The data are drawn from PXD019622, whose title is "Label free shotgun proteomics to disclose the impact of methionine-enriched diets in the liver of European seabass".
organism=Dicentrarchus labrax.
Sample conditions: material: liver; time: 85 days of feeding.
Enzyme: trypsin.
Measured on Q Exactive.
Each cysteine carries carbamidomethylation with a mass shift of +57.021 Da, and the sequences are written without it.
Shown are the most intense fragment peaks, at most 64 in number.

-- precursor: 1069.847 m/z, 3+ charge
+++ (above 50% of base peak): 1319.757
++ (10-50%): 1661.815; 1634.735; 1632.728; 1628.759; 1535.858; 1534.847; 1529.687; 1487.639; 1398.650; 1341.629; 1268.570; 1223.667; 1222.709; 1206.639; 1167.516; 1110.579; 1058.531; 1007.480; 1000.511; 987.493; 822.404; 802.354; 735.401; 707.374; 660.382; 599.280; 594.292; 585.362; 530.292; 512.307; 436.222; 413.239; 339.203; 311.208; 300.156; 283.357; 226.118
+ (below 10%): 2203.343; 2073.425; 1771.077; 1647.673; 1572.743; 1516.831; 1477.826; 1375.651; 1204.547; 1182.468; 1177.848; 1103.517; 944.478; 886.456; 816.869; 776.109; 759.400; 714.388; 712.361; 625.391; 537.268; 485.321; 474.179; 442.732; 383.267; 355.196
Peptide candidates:
1. IVAEVLEQNNLPGAICSMTCGGADIGTAM(ox)AK	probable, 90%
Chemical formula: C132H223N37O47S4 | Cleavages seen: 13 of 30 | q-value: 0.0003 | Taxon: Dicentrarchus labrax | Precursor neutral mass: 3206.519 Da | Order taken from the database: I1-E4, E7-N10, P12-M18, G21-A23, A28-K31
Assignments:
| m/z | ion |
|---|---|
| 226.12 | int. PGA |
| 300.16 | int. VAE |
| 339.20 | int. LPGA |
| 413.24 | b4 |
| 436.22 | y4 |
| 512.31 | b5 |
| 530.29 | y6-CH4SO |
| 537.27 | y5 |
| 594.29 | y6 |
| 625.39 | b6 |
| 707.37 | y7 |
| 822.40 | y8 |
| 886.46 | y10-CH4SO |
| 1007.48 | y11 |
| 1103.52 | y12-CH4SO |
| 1110.58 | b10 |
| 1167.52 | y12 |
| 1206.64 | b11-NH3 |
| 1223.67 | b11 |
| 1268.57 | y13 |